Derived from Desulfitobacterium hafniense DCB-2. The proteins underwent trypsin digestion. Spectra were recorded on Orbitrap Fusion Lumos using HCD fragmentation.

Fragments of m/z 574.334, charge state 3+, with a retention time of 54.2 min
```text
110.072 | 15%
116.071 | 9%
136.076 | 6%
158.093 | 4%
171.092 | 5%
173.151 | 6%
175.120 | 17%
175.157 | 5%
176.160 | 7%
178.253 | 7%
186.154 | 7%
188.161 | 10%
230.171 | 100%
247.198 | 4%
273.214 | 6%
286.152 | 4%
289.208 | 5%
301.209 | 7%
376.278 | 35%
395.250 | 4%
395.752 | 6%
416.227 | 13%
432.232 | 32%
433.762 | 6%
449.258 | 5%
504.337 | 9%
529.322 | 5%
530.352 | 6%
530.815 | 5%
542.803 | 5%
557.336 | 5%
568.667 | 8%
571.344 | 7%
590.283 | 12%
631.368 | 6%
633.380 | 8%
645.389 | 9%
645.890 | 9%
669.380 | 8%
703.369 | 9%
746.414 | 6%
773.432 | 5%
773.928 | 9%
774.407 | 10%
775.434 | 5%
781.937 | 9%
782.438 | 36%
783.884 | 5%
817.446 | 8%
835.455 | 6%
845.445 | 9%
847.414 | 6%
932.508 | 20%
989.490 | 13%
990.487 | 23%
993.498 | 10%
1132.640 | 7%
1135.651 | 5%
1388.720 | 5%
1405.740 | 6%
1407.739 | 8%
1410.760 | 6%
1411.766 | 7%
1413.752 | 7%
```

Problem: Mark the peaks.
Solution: whole tag 230.171 | a(1) 289.208 | y(1) 376.278 | b(3)²⁺ 395.250 | b(2) 432.232 | y(2) 504.337 | y(3) 633.380 | y(6)²⁺ 645.389 | y(6)²⁺+i 645.890 | y(4)-H2O 817.446 | y(4) 835.455 | y(5) 932.508

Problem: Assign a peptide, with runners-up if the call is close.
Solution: (+229.16)-SDK(+229.16)PW(+15.99)EQK(+229.16) (0.90)

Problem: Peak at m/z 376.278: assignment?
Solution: The ion y(1) gives the peak at m/z 376.278; it corresponds to the last residue (K), charge 1+.

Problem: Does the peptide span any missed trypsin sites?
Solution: There are none.

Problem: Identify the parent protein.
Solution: Hemerythrin-like metal-binding protein (Dhaf_2262, B8FST2), residues 34 to 41.